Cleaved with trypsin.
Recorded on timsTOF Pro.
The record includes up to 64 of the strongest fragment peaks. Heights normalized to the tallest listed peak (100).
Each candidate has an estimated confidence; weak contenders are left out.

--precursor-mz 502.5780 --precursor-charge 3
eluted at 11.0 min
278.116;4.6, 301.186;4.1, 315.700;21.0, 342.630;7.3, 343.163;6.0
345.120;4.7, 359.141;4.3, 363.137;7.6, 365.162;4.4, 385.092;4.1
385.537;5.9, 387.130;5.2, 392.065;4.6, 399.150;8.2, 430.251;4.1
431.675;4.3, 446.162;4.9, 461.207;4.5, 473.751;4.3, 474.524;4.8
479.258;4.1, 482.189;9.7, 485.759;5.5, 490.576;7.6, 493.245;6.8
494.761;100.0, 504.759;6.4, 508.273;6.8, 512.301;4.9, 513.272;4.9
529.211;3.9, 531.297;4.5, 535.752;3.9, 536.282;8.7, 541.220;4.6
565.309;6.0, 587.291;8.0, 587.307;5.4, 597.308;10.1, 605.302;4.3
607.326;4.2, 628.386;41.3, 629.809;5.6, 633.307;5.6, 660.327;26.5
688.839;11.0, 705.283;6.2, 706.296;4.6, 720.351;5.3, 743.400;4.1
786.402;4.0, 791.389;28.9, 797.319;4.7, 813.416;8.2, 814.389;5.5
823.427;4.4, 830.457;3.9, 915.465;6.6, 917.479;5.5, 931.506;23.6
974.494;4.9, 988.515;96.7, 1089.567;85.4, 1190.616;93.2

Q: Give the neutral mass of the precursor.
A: 1504.712 Da, i.e. (m/z − 1.00728) × 3.

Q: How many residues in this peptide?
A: 14 residues long.

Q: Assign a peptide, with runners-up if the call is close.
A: EGETTGTSDVRPTR
Confidence in the match: firm

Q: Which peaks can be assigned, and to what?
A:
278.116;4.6 unassigned, 301.186;4.1 unassigned, 315.700;21.0 unassigned, 342.630;7.3 unassigned, 343.163;6.0 unassigned
345.120;4.7 unassigned, 359.141;4.3 unassigned, 363.137;7.6 unassigned, 365.162;4.4 unassigned, 385.092;4.1 unassigned
385.537;5.9 unassigned, 387.130;5.2 unassigned, 392.065;4.6 unassigned, 399.150;8.2 b4-H2O, 430.251;4.1 unassigned
431.675;4.3 unassigned, 446.162;4.9 unassigned, 461.207;4.5 unassigned, 473.751;4.3 unassigned, 474.524;4.8 unassigned
479.258;4.1 unassigned, 482.189;9.7 unassigned, 485.759;5.5 y9-H2O 2+, 490.576;7.6 unassigned, 493.245;6.8 unassigned
494.761;100.0 y9 2+, 504.759;6.4 unassigned, 508.273;6.8 unassigned, 512.301;4.9 y4-NH3, 513.272;4.9 unassigned
529.211;3.9 unassigned, 531.297;4.5 unassigned, 535.752;3.9 unassigned, 536.282;8.7 y10-H2O 2+, 541.220;4.6 unassigned
565.309;6.0 unassigned, 587.291;8.0 y11-NH3 2+, 587.307;5.4 unassigned, 597.308;10.1 unassigned, 605.302;4.3 unassigned
607.326;4.2 unassigned, 628.386;41.3 y5, 629.809;5.6 unassigned, 633.307;5.6 unassigned, 660.327;26.5 y12 2+
688.839;11.0 y13 2+, 705.283;6.2 unassigned, 706.296;4.6 unassigned, 720.351;5.3 unassigned, 743.400;4.1 unassigned
786.402;4.0 unassigned, 791.389;28.9 unassigned, 797.319;4.7 unassigned, 813.416;8.2 y7-NH3, 814.389;5.5 unassigned
823.427;4.4 unassigned, 830.457;3.9 y7, 915.465;6.6 unassigned, 917.479;5.5 unassigned, 931.506;23.6 y8
974.494;4.9 unassigned, 988.515;96.7 y9, 1089.567;85.4 y10, 1190.616;93.2 y11

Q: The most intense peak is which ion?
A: m/z: 494.761 | Ion: y9 2+ | Description: the last 9 residues (GTSDVRPTR), charge 2+

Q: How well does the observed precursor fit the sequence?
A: The computed m/z is 502.5779; the error is therefore +0.3 ppm.